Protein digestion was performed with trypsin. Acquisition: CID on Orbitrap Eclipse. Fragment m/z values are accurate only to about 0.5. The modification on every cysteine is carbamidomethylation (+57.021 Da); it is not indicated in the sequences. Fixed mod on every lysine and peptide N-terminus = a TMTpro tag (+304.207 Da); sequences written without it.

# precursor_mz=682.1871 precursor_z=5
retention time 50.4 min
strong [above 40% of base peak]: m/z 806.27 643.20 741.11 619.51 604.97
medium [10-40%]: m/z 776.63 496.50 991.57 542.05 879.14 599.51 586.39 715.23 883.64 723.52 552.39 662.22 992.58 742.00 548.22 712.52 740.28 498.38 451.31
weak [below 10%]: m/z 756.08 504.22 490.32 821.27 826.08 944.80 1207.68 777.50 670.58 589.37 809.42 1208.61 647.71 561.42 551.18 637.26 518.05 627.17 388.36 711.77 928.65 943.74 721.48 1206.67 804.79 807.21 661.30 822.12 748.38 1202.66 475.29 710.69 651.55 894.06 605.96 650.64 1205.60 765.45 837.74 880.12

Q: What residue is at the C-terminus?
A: K = lysine.

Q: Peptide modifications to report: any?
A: The answer is no.

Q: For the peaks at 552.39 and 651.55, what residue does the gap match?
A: Here the gap is 99.16, a match for valine (V) with its residue mass of 99.07.

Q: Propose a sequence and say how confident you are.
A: ESKEEETSIDVAGKPNEVTK
Confidence: 0.99

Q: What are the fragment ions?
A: y1 at 451.31 | y6²⁺ at 496.50 | b4²⁺ at 542.05 | y2 at 552.39 | y3 at 651.55 | y7²⁺ or b7-H2O²⁺ at 712.52 | b7²⁺ at 721.48 | y8²⁺ at 741.11 | y9²⁺ at 776.63 | b14³⁺ at 806.27 | y10²⁺ at 826.08 | b10²⁺ at 879.14 | y11²⁺ at 883.64 | b11²⁺ at 928.65 | y6 at 991.57